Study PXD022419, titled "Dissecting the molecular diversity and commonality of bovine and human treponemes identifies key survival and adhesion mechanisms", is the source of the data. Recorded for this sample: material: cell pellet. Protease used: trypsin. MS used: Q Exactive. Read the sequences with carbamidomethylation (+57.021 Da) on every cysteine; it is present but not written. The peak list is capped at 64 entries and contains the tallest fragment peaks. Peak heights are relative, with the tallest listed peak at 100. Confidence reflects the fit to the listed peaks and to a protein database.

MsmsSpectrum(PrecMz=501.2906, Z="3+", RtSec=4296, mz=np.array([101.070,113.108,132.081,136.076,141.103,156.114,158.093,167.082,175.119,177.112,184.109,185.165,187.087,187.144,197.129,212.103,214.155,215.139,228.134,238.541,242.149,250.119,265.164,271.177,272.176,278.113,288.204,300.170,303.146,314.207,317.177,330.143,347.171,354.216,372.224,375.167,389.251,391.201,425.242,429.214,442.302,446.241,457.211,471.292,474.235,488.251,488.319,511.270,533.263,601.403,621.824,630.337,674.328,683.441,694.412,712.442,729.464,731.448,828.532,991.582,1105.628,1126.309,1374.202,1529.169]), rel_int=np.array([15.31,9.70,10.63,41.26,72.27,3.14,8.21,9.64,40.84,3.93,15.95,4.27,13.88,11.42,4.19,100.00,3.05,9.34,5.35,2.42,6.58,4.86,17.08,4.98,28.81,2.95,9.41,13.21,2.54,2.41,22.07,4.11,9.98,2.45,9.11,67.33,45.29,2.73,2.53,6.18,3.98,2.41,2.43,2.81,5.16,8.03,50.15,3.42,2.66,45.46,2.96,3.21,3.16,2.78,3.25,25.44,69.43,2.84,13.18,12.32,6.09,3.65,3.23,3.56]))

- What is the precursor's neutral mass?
  (m/z − 1.00728) × 3 = 1500.850 Da.

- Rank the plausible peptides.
  LWPNYVQLVTLR
Confidence: secure
Runners-up: -

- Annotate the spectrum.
  175.119 y1, 288.204 y2, 389.251 y3, 488.319 y4, 601.403 y5, 729.464 y6, 828.532 y7, 991.582 y8, 1105.628 y9, 300.170 b2, 511.270 b4, 674.328 b5, 158.093 y1-NH3, 271.177 y2-NH3, 372.224 y3-NH3, 471.292 y4-NH3, 712.442 y6-NH3, 272.176 a2, 184.109 internal-PN-CO, 187.144 internal-TL-CO, 197.129 internal-TL-H2O, 212.103 internal-PN, 214.155 internal-QL-CO, 215.139 internal-TL, 228.134 internal-VQ, 242.149 internal-QL, 250.119 internal-NY-CO, 278.113 internal-NY, 314.207 internal-LVT, 375.167 internal-PNY, 474.235 internal-PNYV, 101.070 immonium Q, 136.076 immonium Y